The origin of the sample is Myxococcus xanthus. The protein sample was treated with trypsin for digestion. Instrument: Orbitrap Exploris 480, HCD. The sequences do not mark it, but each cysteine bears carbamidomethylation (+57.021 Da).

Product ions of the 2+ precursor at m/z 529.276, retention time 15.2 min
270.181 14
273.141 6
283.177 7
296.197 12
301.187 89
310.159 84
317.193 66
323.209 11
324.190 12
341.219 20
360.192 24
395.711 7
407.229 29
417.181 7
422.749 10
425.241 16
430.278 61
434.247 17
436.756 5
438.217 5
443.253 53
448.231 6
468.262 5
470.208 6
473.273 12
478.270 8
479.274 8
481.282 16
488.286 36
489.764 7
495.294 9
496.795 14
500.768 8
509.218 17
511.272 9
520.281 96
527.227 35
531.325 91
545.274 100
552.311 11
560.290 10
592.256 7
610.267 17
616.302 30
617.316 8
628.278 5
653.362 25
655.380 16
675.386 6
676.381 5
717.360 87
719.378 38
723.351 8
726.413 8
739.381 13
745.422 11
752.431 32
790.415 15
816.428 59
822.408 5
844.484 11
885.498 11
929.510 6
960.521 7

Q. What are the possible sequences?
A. {"GDK(+226.08)TLAAR": "90%"}

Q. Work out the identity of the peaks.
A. [(317.193, "y3"), (430.278, "y4"), (434.247, "y6-H2O++"), (443.253, "y6++"), (500.768, "y7++"), (509.218, "b3-H2O"), (527.227, "b3"), (531.325, "y5"), (610.267, "b4-H2O"), (628.278, "b4"), (723.351, "b5-H2O"), (885.498, "y6")]

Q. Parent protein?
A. Fis family transcriptional regulator (BHS09_12055, A0AAE6KRV1), residues 427 to 434 (other genes whose proteins hold it: 1).